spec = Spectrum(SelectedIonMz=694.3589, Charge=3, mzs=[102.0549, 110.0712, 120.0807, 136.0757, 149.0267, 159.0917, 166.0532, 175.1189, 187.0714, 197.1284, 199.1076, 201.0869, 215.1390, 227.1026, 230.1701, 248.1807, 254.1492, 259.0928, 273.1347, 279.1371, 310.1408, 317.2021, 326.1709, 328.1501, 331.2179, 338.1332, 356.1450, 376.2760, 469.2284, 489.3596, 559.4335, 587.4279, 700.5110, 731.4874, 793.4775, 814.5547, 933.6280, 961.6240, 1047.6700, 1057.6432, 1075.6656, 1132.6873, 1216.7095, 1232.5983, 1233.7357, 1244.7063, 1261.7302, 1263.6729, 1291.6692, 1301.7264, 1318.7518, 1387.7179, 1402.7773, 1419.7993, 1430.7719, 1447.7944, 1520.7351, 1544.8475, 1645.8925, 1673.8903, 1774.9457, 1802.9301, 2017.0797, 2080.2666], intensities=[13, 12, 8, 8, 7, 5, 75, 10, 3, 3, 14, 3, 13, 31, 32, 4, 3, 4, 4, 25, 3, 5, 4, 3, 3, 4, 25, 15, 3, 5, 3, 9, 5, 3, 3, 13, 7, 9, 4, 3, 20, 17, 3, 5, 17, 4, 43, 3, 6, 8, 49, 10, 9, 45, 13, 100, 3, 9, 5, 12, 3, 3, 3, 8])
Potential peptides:
1) [+229.1629]-K[+229.1629]LNFNGEGEPEELM[+15.9949] (99%)
Modifications: a TMT 6/10/11-plex tag on the N-terminus, a TMT 6/10/11-plex tag on K1 and oxidation on M14; Molecular formula: C85[13C]8H147N19[15N]2O30S; Calculated monoisotopic mass: 2080.0553 Da; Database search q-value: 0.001; Source protein: Carbonic anhydrase 2 (CA2, P00918); Protein positions: 227-240; Measured neutral mass: 2080.055 Da; Termini: one end was not made by the enzyme; Order taken from the database: none
What each peak is: 166.0532 y1, 279.1371 y2, 587.4279 b1, 700.5110 b2, 814.5547 b3, 961.6240 b4, 1075.6656 b5, 1132.6873 b6, 1261.7302 b7, 1318.7518 b8, 1447.7944 b9, 1544.8475 b10, 1673.8903 b11, 1802.9301 b12, 215.1390 y2-CH4SO, 1244.7063 b7-NH3, 1301.7264 b8-NH3, 1430.7719 b9-NH3, 559.4335 a1, 933.6280 a4, 1047.6700 a5, 1233.7357 a7, 1419.7993 a9, 1645.8925 a11, 1774.9457 a12, 187.0714 int GE, 199.1076 int EP-CO, 227.1026 int EP, 259.0928 int EE, 338.1332 int EPE-H2O, 356.1450 int EPE, 469.2284 int PEEL, 102.0549 Imm-E, 120.0807 Imm-F, 230.1701 whole tag

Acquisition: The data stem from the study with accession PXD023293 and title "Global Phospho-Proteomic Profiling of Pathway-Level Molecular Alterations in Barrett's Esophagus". Sample species: Homo sapiens. Conditions of this sample: material: esophageal biopsy; multiplexed: Barrett's esophagus, paired adjacent normal and non-Barrett's control biopsies. The peptides result from digestion with trypsin. MS instrument: Q Exactive HF-X. Fragment m/z values are singly charged equivalents where a charge could be assigned, and as recorded otherwise.